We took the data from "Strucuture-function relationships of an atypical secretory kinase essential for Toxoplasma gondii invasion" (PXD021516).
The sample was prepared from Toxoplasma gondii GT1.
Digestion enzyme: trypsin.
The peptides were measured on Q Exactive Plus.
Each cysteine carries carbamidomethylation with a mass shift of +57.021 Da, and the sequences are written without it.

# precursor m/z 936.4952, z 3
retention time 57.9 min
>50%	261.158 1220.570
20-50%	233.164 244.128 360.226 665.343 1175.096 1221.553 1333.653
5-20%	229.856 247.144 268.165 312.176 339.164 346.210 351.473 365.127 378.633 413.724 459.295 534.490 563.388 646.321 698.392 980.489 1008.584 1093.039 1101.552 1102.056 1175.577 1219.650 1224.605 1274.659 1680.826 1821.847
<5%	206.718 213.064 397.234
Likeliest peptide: IFVVFGPILSCQLLPSQENPQQHR
Confidence: highly likely, 90%
Modifications: only the fixed ones | Molecular formula: C127H199N35O35S | Precursor mass error: +1.7 ppm | Explained intensity: 60% | Bonds covered: 9 of 23 | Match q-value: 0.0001 | Protein: RNA recognition motif-containing protein (TGGT1_202770, A0A125YTZ9) | Location: 268-291 | Taxon: Toxoplasma gondii | Order not fixed by the main ion series: I1-F2, G6-L9, S10-L13, P15-N19, P20-Q22, H23-R24
Ions assigned:
m/z 312.176: y2 +HR
m/z 665.343: y5 +PQQ
m/z 1220.570: y10
m/z 1333.653: y11 +L
m/z 1821.847: y15
m/z 1101.552: y19²⁺
m/z 261.158: b2 +IF
m/z 360.226: b3 +V
m/z 459.295: b4 +V
m/z 1093.039: y19-NH3²⁺
m/z 233.164: a2
m/z 247.144: internal-FV
m/z 268.165: internal-GPI
m/z 346.210: internal-FVV
m/z 1102.056: y19²⁺ M+1